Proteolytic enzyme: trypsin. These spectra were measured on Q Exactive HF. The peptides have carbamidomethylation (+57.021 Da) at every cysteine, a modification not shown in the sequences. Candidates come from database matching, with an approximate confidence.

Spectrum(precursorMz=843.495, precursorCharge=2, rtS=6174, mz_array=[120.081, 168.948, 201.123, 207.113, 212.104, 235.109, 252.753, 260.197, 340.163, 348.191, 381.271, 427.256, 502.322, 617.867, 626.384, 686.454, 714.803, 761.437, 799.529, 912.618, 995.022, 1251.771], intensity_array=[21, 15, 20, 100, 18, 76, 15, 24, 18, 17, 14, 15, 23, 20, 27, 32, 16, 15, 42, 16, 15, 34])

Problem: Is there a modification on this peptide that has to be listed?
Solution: Yes, the following: propionylation on K10.

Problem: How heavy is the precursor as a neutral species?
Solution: 1684.975 Da [(m/z − 1.00728) × 2].

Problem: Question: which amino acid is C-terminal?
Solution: K (lysine).

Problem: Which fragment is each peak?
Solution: 120.081 (Imm-F); 201.123 (internal LS); 207.113 (a2); 212.104 (internal PN); 235.109 (b2); 260.197 (y2); 340.163 (internal PNQ); 348.191 (b3); 427.256 (internal K(prop)LE); 502.322 (y4); 617.867 (y10-NH3 2+); 626.384 (y10 2+); 686.454 (y5); 761.437 (b13-H2O 2+); 799.529 (y6); 912.618 (y7); 1251.771 (y10)

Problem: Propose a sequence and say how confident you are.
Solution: SFLSPNQILK(prop)LEIK, good, 90%

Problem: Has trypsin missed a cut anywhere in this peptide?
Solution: It has none.

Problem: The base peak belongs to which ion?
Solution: What appears at m/z 207.113 is a2, namely the first 2 residues (SF), charge 1+, minus CO.